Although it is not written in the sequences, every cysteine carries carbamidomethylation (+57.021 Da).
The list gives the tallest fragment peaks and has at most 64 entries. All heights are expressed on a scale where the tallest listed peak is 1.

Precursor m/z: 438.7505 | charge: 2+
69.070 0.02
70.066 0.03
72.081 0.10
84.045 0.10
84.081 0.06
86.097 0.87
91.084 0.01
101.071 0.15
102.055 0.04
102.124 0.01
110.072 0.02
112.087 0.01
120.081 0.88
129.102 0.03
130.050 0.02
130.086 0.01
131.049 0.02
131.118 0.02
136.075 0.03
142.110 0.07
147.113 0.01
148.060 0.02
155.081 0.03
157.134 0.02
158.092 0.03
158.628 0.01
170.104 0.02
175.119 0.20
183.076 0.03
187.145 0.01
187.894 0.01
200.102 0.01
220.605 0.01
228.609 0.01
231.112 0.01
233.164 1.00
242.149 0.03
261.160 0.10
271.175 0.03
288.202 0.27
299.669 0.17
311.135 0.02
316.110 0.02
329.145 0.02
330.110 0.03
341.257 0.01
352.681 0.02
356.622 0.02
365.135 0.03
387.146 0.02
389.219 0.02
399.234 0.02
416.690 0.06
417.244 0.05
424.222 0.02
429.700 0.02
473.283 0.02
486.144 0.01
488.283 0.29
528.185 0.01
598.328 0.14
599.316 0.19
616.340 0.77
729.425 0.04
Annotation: a2+ (233.16), imm F (120.08), imm L/I (86.10), y5+ (616.34), y4+ (488.28), y2+ (288.20), y1+ (175.12), y5-NH3+ (599.32), y5-H2O++ (299.67), imm Q (101.07), y5-H2O+ (598.33), b2+ (261.16), imm E-H2O (84.05), y3+ (417.24), y6+ (729.43), imm E (102.06), int(IQ) (242.15), y2-NH3+ (271.18), y1-NH3+ (158.09), y3-H2O+ (399.23), b3+ (389.22), int(QAE-H2O) (311.14), int(QAE) (329.15), imm R-NH3 (112.09), int(QA) (200.10)
ID: FIQAELR
Match probability: 0.99
Next best: none in contention
Mods: none; Formula: C40H65N11O11; Explained intensity: 85%; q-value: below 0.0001; Protein: NAD-dependent epimerase/dehydratase (BATR1942_02400, A0ABN3Z690); Residues: 66-72; Neutral mass: 875.486 Da

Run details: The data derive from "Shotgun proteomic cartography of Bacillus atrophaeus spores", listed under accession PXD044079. The sample was obtained from Bacillus atrophaeus ATCC 9372. Recorded for this sample: strain: ATCC 9372; material: spores; extract: SDS-PAGE single band, trypsin digest. Peptides were produced with trypsin as the protease. The spectra were recorded on Q Exactive HF.